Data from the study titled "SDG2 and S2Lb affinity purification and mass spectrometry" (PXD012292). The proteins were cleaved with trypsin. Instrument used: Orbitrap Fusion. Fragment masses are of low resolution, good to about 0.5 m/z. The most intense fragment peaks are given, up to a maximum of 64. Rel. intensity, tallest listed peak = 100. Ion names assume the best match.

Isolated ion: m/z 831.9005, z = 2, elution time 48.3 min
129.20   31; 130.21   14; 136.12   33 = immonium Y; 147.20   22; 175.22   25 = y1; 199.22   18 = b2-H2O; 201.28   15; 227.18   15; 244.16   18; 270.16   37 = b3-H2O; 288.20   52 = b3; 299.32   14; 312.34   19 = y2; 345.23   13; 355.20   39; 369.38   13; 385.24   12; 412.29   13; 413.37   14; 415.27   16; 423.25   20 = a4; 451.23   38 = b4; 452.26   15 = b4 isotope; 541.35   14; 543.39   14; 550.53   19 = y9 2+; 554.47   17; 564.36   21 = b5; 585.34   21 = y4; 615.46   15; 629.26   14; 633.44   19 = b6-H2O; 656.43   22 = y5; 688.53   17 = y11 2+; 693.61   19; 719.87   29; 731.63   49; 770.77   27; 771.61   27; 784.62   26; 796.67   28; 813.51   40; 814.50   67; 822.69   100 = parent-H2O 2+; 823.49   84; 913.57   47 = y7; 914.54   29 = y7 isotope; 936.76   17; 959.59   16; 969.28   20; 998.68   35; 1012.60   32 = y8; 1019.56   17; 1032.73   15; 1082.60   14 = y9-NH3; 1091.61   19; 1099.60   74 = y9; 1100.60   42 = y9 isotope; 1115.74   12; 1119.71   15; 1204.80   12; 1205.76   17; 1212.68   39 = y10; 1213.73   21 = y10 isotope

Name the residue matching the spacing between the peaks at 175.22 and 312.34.
For a gap of 137.12, the match is histidine (H), with residue mass 137.06.

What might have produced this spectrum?
(+42.01)-SSAYLSVEQAC(+57.02)IHR
Probability: 90%

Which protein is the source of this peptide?
Small ribosomal subunit protein bS1c (RPS1, Q93VC7), residues 122 to 135; number of other genes with the same peptide: 2.

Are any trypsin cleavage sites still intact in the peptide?
It has none.